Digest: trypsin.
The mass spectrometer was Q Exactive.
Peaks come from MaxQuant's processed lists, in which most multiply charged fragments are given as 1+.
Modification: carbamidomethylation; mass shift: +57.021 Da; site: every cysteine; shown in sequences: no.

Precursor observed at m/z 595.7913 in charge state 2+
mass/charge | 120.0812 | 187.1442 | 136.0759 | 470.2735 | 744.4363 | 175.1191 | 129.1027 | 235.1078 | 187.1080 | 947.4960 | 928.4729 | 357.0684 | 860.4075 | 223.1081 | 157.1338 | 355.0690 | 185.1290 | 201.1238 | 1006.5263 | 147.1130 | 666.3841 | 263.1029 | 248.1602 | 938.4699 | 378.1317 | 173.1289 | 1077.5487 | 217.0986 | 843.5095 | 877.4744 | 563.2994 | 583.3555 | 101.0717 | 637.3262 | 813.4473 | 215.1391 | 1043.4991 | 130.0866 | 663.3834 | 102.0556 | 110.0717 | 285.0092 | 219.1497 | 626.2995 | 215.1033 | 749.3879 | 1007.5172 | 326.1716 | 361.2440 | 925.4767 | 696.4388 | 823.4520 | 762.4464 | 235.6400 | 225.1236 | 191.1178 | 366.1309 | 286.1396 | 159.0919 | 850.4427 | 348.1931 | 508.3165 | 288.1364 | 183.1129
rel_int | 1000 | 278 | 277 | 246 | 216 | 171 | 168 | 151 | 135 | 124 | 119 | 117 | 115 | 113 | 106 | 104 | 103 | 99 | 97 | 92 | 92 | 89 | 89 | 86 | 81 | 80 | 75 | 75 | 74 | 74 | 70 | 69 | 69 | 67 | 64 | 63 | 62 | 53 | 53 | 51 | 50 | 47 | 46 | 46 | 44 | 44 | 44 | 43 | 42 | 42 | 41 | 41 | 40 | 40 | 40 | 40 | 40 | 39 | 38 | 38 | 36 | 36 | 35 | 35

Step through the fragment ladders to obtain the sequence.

The neutral mass calculated from the precursor m/z 595.7913 and charge 2+ is 1189.568 Da.

Reading the y ions from the C-terminus, with water plus a proton (19.018) as the start:
y1 147.1130: +128.0952 = K
y2 248.1602: +101.0472 = T
y3 361.2440: +113.0838 = L/I
y4 508.3165: +147.0725 = F
y6 666.3841: +158.0676 = a gap that fits A + S, or G + T (order open)
y7 813.4473: +147.0632 = F
y8 928.4729: +115.0256 = D
y9 1043.4991: +115.0262 = D
From the final y ion to the full peptide (MH+): 147.08 = F

For the b series, read from the N-terminus and start from a proton (1.007):
b2 263.1029: +262.0956 = a gap that fits D + F, or M + M (order open)
b3 378.1317: +115.0288 = D

Result: FDDF[gap 158.0676]FLTK, incomplete where a mass is shown. L = Leu or Ile.

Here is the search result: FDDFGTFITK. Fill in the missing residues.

The gap of 158.0676 is GT, calculated 158.069.
Total: 1189.566 Da calculated, 1189.568 Da from the precursor.

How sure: 0.99
Ion assignments: 120.0812 = immonium F; 129.1027 = y1-H2O; 130.0866 = y1-NH3; 147.1130 = y1; 235.1078 = a2; 248.1602 = y2; 263.1029 = b2; 361.2440 = y3; 378.1317 = b3; 508.3165 = y4; 666.3841 = y6; 813.4473 = y7; 928.4729 = y8; 1043.4991 = y9